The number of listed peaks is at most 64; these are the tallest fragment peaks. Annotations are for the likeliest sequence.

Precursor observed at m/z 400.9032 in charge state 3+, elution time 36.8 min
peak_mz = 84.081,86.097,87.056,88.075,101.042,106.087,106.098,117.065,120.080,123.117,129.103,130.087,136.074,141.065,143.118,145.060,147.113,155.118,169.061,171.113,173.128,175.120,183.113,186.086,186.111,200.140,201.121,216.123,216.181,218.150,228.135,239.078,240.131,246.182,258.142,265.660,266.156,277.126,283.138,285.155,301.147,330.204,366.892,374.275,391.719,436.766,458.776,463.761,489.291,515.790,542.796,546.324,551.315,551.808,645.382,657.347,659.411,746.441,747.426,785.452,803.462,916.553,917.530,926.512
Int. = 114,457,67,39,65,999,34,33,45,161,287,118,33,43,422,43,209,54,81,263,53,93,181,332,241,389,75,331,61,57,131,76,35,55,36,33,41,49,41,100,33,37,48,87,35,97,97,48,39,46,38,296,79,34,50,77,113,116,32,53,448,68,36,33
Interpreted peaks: 147.113 is y1 | 246.182 is y2 | 374.275 is y3 | 546.324 is y5 | 659.411 is y6 | 330.204 is y6^2 | 746.441 is y7 | 803.462 is y8 | 916.553 is y9 | 458.776 is y9^2 | 515.790 is y10^2 | 551.315 is y11^2 | 171.113 is b2 | 285.155 is b3 | 129.103 is y1-H2O | 130.087 is y1-NH3 | 785.452 is y8-H2O | 542.796 is y11-NH3^2 | 143.118 is a2 | 258.142 is int(LGS) | 84.081 is Imm-K-NH3 | 86.097 is Imm-L/I | 87.056 is Imm-N
Possible peptides: {"VANLGSLGDKVK": "99%"}
Modified residues: none | Molecular formula: C52H93N15O17 | Monoisotopic mass: 1199.6874 Da | Precursor mass error: +0.3 ppm | Bonds covered: 10 of 11 | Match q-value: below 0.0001 | Precursor neutral mass: 1199.688 Da | Residues whose order the peaks leave open: G8-D9

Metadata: Digestion of the proteins employed trypsin. Acquisition details: instrument Q Exactive HF-X, fragmentation HCD.